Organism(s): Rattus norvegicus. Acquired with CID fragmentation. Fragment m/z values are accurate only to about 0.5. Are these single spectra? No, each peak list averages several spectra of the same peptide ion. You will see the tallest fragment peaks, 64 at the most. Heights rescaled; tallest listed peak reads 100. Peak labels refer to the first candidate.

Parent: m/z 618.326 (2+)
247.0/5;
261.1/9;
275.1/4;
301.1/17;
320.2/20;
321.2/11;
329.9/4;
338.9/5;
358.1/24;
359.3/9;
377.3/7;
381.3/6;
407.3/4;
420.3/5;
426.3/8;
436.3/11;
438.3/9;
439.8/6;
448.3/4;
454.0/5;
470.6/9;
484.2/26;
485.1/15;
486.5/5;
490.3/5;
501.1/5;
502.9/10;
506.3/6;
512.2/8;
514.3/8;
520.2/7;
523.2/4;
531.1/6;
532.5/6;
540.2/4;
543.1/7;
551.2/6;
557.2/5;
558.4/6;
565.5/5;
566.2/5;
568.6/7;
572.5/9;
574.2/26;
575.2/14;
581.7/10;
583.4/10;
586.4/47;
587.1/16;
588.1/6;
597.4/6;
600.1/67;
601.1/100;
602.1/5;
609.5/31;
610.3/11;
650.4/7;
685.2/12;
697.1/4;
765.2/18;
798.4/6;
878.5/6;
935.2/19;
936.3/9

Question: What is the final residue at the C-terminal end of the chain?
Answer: Lysine (K)

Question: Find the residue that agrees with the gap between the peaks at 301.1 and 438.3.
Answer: The residue matching the gap of 137.2 is histidine (H), residue mass 137.1.

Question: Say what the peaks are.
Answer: y3 +PGK 301.1; y4 +H 438.3; y5 +L 551.2; y6 +V 650.4; y7 +D 765.2; y8 +I 878.5; b3 +Q(pyro)M(ox)V 358.1; b5 +ID 586.4; b6 +V 685.2; b7 +L 798.4; b8 +H 935.2; b4-NH3 454.0; parent-H2O++ 609.5; b8 M+1 936.3

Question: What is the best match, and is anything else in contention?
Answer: {"Q(pyro)M(ox)VIDVLHPGK": "99%"}

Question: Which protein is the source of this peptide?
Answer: Small ribosomal subunit protein eS24 (Rps24, P62850), residues 22 to 32.